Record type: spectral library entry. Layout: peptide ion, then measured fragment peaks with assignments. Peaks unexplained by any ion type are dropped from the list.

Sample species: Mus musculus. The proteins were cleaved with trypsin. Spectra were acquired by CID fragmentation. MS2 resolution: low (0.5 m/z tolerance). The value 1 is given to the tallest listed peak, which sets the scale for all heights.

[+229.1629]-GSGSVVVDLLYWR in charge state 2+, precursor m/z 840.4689
• 344.22	0.029 (y2-17)
• 374.26	0.021 (b2)
• 490.31	0.029 (a4)
• 500.29	0.020 (b4-18)
• 507.27	0.040 (y3-17)
• 518.33	0.066 (b4)
• 524.38	0.026 (y3)
• 589.45	0.041 (a5)
• 617.32	0.127 (b5)
• 637.44	0.028 (y4)
• 716.48	0.171 (b6)
• 750.49	1.000 (y5)
• 751.52	0.047 (y5+i)
• 815.52	0.100 (b7)
• 816.54	0.021 (b7+i)
• 831.54	0.104 (prec-18^2)
• 865.45	0.058 (y6)
• 930.57	0.957 (b8)
• 931.60	0.067 (b8+i)
• 964.56	0.074 (y7)
• 1043.67	0.122 (b9)
• 1063.64	0.100 (y8)
• 1156.72	0.158 (b10)
• 1157.77	0.012 (b10+i)
• 1162.71	0.050 (y9)
• 1249.72	0.034 (y10)
• 1306.77	0.045 (y11)
• 1319.78	0.111 (b11)
• 1393.75	0.030 (y12)
• 1505.83	0.038 (b12)
Match confidence: 0.99

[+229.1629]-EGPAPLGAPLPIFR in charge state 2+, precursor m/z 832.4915
• 331.15	0.139 (a1)
• 359.24	0.250 (b1)
• 416.27	0.122 (b2)
• 532.31	0.185 (y4)
• 556.39	0.317 (a4)
• 584.34	0.415 (b4)
• 645.37	0.134 (y5)
• 742.48	0.372 (y6)
• 743.30	0.065 (y6+i)
• 794.50	0.379 (b6)
• 796.51	0.157 (y7-17)
• 797.50	0.068 (y7-17+i)
• 813.62	0.104 (y7)
• 823.60	0.343 (prec-18^2)
• 851.53	0.104 (b7)
• 870.54	0.314 (y8)
• 922.54	0.539 (b8)
• 923.34	0.066 (b8+i)
• 983.69	0.084 (y9)
• 1080.66	1.000 (y10)
• 1081.54	0.082 (y10+i)
• 1104.64	0.101 (a10)
• 1132.63	0.521 (b10)
• 1151.79	0.085 (y11)
• 1229.63	0.068 (b11)
• 1248.78	0.409 (y12)
• 1305.80	0.814 (y13)
• 1342.79	0.060 (b12)
• 1489.91	0.134 (b13)
Match confidence: 0.99